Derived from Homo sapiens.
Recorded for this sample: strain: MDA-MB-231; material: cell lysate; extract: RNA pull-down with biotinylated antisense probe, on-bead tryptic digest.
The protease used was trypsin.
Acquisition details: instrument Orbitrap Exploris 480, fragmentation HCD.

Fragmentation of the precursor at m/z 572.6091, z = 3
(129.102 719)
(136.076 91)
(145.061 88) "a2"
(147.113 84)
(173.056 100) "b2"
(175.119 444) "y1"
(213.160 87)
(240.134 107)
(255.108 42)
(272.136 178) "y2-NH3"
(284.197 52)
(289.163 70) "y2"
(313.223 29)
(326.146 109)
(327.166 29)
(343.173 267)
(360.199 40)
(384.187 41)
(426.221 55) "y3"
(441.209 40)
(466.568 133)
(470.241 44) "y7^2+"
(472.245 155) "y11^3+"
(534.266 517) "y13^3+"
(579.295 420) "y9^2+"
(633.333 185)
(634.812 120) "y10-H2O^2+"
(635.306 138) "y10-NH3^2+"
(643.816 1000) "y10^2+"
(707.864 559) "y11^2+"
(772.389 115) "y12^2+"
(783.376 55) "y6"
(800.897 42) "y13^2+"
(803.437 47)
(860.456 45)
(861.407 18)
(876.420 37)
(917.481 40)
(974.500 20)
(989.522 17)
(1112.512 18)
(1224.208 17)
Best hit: DGEKEAFREDLHNR
Certainty: secure
Close rivals: none
Mods: none | Chemical formula: C71H110N24O26 | Precursor mass error: +1.8 ppm | Matched intensity: 64% | Protein: Poly [ADP-ribose] polymerase 2 (PARP2, Q9UGN5) | Location: 410-423 | Protein's organism: Homo sapiens | Order taken from the database: A6-F7, E9-L11